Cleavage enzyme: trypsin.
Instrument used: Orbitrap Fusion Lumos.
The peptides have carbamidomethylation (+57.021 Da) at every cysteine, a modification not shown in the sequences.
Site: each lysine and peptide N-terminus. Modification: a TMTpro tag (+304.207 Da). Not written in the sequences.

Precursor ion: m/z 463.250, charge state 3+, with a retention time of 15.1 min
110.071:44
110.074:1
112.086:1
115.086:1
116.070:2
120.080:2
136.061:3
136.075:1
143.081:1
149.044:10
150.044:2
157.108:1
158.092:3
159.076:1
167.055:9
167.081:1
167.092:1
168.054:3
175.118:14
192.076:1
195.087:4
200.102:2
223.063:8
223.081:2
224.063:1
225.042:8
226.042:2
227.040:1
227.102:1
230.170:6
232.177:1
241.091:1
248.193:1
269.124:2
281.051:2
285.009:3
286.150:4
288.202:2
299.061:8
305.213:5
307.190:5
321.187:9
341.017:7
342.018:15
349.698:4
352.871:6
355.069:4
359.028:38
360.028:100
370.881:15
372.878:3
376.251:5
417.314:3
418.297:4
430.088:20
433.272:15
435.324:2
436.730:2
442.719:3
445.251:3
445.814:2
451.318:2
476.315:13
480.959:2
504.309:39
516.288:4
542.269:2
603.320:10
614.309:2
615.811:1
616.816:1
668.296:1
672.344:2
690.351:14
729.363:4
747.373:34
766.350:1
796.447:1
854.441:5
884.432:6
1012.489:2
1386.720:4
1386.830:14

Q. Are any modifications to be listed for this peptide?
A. Negative.

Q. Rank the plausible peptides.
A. AGAHGSSAAAQR
Est. probability: 99%
Other contenders: none

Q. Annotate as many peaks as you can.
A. 110.071: imm(H), 112.086: imm(R-NH3), 157.108: y1-H2O, 158.092: y1-NH3, 175.118: y1, 286.150: y2-NH3, 305.213: intact tag, 321.187: b4 2+, 349.698: b5 2+, 376.251: b1, 433.272: b2, 436.730: b7 2+, 442.719: y9 2+, 445.251: y4, 476.315: a3, 504.309: b3, 516.288: y5, 603.320: y6, 672.344: y7-H2O, 690.351: y7, 729.363: y8-H2O, 747.373: y8, 854.441: b7-H2O, 884.432: y9, 1012.489: y11

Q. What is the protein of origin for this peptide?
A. Formylglycine-generating enzyme (Sumf1, Q8R0F3), residues 56 to 67.

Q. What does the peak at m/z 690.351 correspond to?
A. The signal at m/z 690.351 is annotated y7: the last 7 residues (SSAAAQR), charge 1+.

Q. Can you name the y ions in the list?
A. y1, y4, y5, y6, y7, y8, y9 and y11.